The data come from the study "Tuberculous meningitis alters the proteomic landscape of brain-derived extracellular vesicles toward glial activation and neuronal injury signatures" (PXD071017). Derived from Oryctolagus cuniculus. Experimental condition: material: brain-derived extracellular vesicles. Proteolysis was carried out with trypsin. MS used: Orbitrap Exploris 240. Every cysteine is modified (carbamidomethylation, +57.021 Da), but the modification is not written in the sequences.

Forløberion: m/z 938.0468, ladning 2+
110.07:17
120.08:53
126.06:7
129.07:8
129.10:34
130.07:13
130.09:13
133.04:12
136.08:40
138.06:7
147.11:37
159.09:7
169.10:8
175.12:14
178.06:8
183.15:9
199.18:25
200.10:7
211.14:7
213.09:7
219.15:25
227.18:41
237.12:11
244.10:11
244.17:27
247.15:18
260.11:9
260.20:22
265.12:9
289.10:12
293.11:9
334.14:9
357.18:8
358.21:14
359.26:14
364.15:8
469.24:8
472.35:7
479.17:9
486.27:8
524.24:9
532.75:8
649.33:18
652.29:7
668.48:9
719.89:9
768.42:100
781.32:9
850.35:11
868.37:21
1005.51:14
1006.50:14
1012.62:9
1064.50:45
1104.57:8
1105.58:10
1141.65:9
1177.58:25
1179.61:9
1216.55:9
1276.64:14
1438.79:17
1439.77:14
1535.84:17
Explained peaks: 147.11: y1 +K, 260.20: y2 +L, 359.26: y3 +V, 472.35: y4 +I, 668.48: y6 +PV, 1012.62: y10, 1141.65: y11 +E, 1438.79: y14 +PAE, 719.89: y14^2, 1535.84: y15 +P, 768.42: y15^2, 227.18: b2 +LL, 129.10: y1-H2O, 130.09: y1-NH3, 199.18: a2, 524.24: PPAEE internal
Peptide candidates: {"LLLPPAEEGAESPVIVLK": "99%"}
Mods: none
Error: +1.4 ppm
Explained intensity: 36%
Backbone bonds with an ion: 10 of 17
From protein: Neural cell adhesion molecule L1-like protein (CHL1, G1SLX1)
Precursor neutral mass: 1874.079 Da
Stretches of unproven order: P5-E7, G9-S12, P13-V14